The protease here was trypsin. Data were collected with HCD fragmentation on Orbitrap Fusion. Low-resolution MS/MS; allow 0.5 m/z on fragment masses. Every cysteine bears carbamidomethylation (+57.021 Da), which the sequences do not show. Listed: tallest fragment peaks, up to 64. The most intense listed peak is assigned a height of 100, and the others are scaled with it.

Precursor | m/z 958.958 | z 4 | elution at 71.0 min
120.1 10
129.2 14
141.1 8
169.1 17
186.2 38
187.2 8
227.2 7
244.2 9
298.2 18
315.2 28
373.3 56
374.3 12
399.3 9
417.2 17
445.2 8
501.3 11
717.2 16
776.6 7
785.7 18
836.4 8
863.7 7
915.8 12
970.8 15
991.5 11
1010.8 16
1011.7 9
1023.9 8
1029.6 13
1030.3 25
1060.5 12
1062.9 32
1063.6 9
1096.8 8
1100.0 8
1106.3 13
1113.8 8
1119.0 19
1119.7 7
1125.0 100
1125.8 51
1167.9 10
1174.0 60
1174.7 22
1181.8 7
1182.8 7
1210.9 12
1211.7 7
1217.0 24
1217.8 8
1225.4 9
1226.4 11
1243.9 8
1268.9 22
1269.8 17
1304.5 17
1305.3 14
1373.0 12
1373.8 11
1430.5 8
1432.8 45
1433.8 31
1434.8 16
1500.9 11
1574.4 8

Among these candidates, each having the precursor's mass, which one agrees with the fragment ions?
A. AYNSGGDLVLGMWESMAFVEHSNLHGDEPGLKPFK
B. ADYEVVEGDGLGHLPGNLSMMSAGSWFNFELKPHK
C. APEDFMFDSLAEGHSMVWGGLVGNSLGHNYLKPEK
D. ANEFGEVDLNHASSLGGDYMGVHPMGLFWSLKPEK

D, peptide ANEFGEVDLNHASSLGGDYMGVHPMGLFWSLKPEK. The counts of b and y ions that match are 5 for A, 6 for B, 10 for C and 24 for D.

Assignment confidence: 0.99
Fragment matches: 120.1 = immonium F, 129.2 = y1-H2O, 169.1 = b2-NH3, 186.2 = b2, 298.2 = b3-NH3, 315.2 = b3, 373.3 = y3, 374.3 = y3 iso1, 445.2 = b4-NH3, 501.3 = y4, 717.2 = y12++, 785.7 = y13++, 863.7 = y15++, 915.8 = y25+++, 991.5 = y27+++, 1010.8 = y17++, 1029.6 = y28+++, 1062.9 = y29+++, 1096.8 = y19++, 1125.0 = y20++ or y31+++, 1174.0 = y32+++, 1181.8 = y21++, 1217.0 = y33+++ or y22-NH3++, 1225.4 = y22++, 1226.4 = b11, 1268.9 = y23++, 1304.5 = y24++, 1373.0 = y25++, 1432.8 = y12, 1433.8 = y12 iso1